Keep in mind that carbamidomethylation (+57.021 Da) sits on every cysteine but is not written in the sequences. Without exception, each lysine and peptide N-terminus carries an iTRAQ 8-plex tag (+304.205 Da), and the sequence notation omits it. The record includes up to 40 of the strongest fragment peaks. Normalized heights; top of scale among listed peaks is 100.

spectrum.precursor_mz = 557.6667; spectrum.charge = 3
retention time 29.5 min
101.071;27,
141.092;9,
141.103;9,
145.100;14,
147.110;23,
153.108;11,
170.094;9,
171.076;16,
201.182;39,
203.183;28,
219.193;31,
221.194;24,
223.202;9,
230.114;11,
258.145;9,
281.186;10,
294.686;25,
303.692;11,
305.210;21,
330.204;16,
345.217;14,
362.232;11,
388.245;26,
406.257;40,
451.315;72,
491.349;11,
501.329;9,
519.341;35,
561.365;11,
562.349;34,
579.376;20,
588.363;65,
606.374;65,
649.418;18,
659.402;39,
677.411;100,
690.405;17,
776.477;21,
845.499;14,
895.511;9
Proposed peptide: TLSAVSTQQK 99%
Mods: only the fixed ones
Molecular formula: C58[13C]14H127N19[15N]2O23
Theoretical neutral mass: 1669.9824 Da
Error: -2.5 ppm
Bond coverage: 7 of 9
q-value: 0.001
Peak annotations:
101.071	imm(Q)
230.114	int TQ
258.145	int SAV
305.210	whole tag
406.257	b1
451.315	y1
491.349	a2
501.329	b2-H2O
519.341	b2
561.365	y2-H2O
562.349	y2-NH3
579.376	y2
588.363	b3-H2O
606.374	b3
649.418	a4
659.402	b4-H2O
677.411	b4
690.405	y3-NH3
776.477	b5
845.499	b6-H2O
895.511	y5

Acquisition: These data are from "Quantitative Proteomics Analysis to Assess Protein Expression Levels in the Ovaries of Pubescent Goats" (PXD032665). Sample from Capra hircus. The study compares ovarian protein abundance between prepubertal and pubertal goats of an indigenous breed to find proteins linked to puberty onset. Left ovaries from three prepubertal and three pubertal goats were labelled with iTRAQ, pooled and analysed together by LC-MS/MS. Recorded for this sample: strain: Anhui white goat; material: ovary; itraq mix: prepubertal and pubertal ovaries. Protease used: trypsin. Measured on Q Exactive HF.